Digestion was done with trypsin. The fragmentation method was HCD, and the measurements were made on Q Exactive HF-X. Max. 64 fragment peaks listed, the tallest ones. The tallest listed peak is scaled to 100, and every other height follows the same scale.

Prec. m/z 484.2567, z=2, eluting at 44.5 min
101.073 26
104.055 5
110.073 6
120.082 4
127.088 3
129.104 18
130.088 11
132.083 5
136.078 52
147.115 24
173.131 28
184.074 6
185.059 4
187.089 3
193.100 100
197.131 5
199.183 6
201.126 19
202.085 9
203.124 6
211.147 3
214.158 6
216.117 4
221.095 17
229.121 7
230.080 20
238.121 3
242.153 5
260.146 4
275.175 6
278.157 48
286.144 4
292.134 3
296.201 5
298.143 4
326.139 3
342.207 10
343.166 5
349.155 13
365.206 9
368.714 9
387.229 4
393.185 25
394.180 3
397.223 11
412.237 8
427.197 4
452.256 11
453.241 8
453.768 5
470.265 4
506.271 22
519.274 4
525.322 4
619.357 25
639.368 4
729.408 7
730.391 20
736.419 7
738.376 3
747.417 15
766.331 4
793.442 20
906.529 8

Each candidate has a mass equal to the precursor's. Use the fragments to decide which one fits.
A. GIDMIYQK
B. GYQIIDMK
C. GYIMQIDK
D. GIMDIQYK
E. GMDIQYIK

Answer B: GYQIIDMK.

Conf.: 99%
Fragment assignments: 101.073 imm. Q; 104.055 imm. M; 129.104 y1-18; 130.088 y1-17; 136.078 imm. Y; 147.115 y1; 193.100 a2; 201.126 int ID-28; 214.158 int QI-28; 221.095 b2; 229.121 int ID; 242.153 int QI; 260.146 y2-18; 278.157 y2; 292.134 int YQ; 342.207 int IID; 349.155 b3; 365.206 y6-18(2+); 393.185 y3; 470.265 int QIID; 506.271 y4; 619.357 y5; 729.408 y6-18; 730.391 y6-17; 747.417 y6
Looks chimeric with: NDISLLGPNLHGAK (3+), giving 230.080 b2; 275.175 y3; 343.166 b3; 412.237 y4; 525.322 y5; 639.368 y6; 736.419 y7; 793.442 y8; 906.529 y9